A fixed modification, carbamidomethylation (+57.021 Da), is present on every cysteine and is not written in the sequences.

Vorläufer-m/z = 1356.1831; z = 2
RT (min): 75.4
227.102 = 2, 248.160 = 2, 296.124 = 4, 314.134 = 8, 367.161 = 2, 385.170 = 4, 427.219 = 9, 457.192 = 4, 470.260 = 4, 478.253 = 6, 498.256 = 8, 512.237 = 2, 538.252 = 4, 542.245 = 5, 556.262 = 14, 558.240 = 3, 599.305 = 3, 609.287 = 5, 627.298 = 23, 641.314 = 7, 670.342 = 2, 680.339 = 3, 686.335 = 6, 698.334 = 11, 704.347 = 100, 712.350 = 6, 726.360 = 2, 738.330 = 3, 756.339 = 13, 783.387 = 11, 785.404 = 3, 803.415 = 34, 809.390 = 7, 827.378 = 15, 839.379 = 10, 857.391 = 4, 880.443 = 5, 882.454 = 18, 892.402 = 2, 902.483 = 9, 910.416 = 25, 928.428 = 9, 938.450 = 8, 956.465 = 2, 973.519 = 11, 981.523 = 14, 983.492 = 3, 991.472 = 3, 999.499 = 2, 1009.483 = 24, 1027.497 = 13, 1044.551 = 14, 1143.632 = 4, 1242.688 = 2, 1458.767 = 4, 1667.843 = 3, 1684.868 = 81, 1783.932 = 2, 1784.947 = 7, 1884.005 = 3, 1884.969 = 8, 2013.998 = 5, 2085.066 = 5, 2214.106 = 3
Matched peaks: 248.160 -> y2 +TK; 478.253 -> y4 +TE; 704.347 -> y6 +PE; 803.415 -> y7 +V; 902.483 -> y8 +V; 973.519 -> y9 +A; 1044.551 -> y10 +A; 1143.632 -> y11 +V; 1242.688 -> y12 +V; 1458.767 -> y14 +SE; 1684.868 -> y16 +PE; 1783.932 -> y17 +V; 1884.969 -> y18 +T; 2013.998 -> y19 +E; 2085.066 -> y20 +A; 2214.106 -> y21 +E; 385.170 -> b4; 498.256 -> b5 +L; 627.298 -> b6 +E; 698.334 -> b7 +A; 827.378 -> b8 +E; 928.428 -> b9 +T; 1027.497 -> b10 +V; 686.335 -> y6-H2O; 785.404 -> y7-H2O; 1667.843 -> y16-NH3; 367.161 -> b4-H2O; 609.287 -> b6-H2O; 910.416 -> b9-H2O; 1009.483 -> b10-H2O; 470.260 -> a5; 599.305 -> a6; 670.342 -> a7; 999.499 -> a10; 227.102 -> int(PE); 296.124 -> int(PSE-H2O); 314.134 -> int(PSE); 427.219 -> int(PSEL); 457.192 -> int(PETE); 542.245 -> int(PESEV); 556.262 -> int(PSELE); 558.240 -> int(PETET); 641.314 -> int(PESEVV)
Best match: APSELEAETVPESEVVAAVVPETETK 0.99
Mods: none
Chemical formula: C117H191N27O46
Calculated mass: 2710.3437 Da
Share of listed intensity explained: 80%
Cleavages seen: 17 of 25
Protein: Uncharacterized protein (SMACR_08204, A0A8S8ZES2)
Protein's organism: Sordaria macrospora
Measured neutral mass: 2710.352 Da

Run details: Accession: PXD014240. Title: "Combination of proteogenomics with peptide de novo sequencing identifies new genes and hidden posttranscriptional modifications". Derived from Sordaria macrospora. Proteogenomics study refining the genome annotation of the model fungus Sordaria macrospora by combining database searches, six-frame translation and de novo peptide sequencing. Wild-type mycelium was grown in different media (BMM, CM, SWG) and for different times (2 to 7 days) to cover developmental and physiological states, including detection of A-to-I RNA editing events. Conditions of this sample: strain: R19027 (wild type); genotype: wild type; genome: PRJNA391581; material: mycelium; time: 7 days; medium: BMM liquid medium; method: trypsin digestion, pH 8. Proteins were digested with trypsin.